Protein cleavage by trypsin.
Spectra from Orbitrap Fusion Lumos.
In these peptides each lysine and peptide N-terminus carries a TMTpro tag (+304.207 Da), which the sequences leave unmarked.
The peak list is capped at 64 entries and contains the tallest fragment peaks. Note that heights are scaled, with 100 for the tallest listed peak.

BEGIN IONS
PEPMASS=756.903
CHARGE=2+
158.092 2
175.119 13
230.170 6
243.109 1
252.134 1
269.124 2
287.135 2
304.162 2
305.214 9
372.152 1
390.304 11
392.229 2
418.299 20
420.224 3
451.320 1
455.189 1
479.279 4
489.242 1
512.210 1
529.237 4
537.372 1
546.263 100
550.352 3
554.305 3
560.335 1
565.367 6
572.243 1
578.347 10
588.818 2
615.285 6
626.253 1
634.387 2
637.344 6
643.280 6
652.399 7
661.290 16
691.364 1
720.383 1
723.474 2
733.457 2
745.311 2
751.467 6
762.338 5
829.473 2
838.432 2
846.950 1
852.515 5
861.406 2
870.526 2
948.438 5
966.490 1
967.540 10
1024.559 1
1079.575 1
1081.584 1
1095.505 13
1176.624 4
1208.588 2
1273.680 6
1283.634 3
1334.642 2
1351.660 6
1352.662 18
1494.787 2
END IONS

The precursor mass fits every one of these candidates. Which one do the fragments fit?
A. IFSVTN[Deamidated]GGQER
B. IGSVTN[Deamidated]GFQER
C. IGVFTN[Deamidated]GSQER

A.

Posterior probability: 99%
Marked peaks:
- 546.263: y5
- 418.299: b1
- 661.290: y6
- 1095.505: y10
- 175.119: y1
- 390.304: a1
- 967.540: b6
- 305.214: cleaved tag
- 652.399: b3
- 565.367: b2
- 643.280: y6-H2O
- 751.467: b4
- 948.438: y9
- 852.515: b5
- 762.338: y7
- 529.237: y5-NH3
- 733.457: b4-H2O
- 287.135: y2-NH3
- 861.406: y8
- 158.092: y1-NH3
- 634.387: b3-H2O
- 723.474: a4
- 745.311: y7-NH3
- 304.162: y2
- 489.242: y4
- 537.372: a2
- 372.152: internal GGQE
- 243.109: internal GGQ
- 1081.584: b8
- 1024.559: b7